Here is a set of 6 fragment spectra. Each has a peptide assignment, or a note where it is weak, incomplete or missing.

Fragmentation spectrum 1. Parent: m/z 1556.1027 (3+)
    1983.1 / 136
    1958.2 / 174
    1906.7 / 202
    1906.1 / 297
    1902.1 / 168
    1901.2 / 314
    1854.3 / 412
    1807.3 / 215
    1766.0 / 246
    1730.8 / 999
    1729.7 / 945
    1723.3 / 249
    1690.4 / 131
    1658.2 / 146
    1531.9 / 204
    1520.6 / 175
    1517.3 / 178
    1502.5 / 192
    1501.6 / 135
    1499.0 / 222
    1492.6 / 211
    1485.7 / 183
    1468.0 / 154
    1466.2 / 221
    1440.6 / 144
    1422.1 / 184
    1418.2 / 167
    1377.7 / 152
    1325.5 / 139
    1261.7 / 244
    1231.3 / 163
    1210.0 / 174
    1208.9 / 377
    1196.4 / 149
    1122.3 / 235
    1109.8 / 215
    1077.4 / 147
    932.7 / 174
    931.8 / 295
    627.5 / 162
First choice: no confident match

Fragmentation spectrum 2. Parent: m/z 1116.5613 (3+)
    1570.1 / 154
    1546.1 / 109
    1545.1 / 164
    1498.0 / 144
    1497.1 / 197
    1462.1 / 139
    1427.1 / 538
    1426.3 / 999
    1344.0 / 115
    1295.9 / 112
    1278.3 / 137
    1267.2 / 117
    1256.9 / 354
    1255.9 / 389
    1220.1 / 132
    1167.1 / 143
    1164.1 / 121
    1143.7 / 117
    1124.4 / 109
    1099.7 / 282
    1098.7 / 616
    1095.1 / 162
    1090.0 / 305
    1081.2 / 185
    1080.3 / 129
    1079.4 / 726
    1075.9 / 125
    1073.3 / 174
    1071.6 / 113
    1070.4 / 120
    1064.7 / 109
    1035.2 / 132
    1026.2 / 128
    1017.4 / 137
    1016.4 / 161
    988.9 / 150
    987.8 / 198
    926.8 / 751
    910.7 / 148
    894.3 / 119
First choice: IPSEAPWEIEESKPPESWPATGNVELVDLK
Probability correct: 60%
Alternatives: anything else, 40%
Peak annotations:
926.8,y17++
1098.7,y20++
1255.9,y12
1256.9,y12 13C
1497.1,b13
1545.1,b28++
910.7,b8 or b16++
1498.0,b13 13C
1220.1,y22++
1267.2,b23++

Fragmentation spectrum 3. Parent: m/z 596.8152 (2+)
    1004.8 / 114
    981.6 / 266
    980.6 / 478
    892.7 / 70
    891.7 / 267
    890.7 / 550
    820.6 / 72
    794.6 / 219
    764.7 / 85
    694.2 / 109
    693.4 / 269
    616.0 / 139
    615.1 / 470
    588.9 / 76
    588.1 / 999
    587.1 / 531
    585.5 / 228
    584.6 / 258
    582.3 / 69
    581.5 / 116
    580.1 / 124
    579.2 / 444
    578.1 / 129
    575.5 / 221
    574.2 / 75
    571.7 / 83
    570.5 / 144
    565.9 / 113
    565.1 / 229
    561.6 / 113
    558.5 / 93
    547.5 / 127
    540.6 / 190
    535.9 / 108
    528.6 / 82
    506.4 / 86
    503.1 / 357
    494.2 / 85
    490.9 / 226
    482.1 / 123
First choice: unknown

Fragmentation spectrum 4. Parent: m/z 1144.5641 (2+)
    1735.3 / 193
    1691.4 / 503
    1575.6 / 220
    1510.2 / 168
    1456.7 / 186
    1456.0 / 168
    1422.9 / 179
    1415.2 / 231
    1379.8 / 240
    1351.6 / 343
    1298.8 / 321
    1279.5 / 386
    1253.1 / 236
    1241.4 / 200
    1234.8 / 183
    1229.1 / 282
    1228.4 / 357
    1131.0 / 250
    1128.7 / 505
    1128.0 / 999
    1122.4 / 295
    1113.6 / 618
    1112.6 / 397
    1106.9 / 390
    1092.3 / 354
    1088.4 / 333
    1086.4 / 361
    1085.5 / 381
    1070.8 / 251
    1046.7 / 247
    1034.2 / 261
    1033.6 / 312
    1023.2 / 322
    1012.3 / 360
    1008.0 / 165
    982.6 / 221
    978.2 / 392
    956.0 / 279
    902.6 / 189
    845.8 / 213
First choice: no confident match

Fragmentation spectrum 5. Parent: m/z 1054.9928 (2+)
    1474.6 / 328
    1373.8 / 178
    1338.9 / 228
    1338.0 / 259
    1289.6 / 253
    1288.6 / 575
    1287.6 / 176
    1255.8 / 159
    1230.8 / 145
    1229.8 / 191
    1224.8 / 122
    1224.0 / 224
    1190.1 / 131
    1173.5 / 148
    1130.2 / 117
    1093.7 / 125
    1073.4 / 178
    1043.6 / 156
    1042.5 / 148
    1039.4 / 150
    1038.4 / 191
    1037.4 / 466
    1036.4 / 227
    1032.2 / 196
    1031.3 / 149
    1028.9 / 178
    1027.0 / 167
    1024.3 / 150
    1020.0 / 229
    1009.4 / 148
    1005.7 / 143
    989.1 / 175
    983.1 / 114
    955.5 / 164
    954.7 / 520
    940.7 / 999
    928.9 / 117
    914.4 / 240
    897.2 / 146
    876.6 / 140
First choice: TQPYQYVSVDEFAEAFSK
Probability correct: 35%
Alternatives: anything else, 65%
Peak annotations:
940.7,y16++
1474.6,y13-NH3
1043.6,y9

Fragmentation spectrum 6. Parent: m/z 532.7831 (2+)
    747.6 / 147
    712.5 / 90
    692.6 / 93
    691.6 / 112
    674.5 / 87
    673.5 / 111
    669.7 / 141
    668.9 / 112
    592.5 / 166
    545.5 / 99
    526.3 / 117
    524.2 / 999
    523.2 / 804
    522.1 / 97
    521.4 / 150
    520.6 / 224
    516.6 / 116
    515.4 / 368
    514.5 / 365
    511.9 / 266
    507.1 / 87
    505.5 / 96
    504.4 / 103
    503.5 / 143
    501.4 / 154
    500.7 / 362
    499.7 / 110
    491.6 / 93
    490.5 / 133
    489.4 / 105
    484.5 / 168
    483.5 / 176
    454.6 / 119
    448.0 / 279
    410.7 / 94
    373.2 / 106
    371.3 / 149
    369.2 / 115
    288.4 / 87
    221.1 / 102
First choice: no confident match

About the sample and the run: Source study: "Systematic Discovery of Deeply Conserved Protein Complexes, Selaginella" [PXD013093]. Sampled organism(s): Selaginella moellendorffii. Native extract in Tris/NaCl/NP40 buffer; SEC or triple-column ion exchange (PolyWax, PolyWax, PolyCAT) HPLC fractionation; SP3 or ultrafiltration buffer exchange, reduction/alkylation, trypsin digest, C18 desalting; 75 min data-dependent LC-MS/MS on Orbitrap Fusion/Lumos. Proteins were digested with trypsin. Measurements were performed with Orbitrap Fusion Lumos as the instrument. Fragment masses are of low resolution, good to about 0.5 m/z.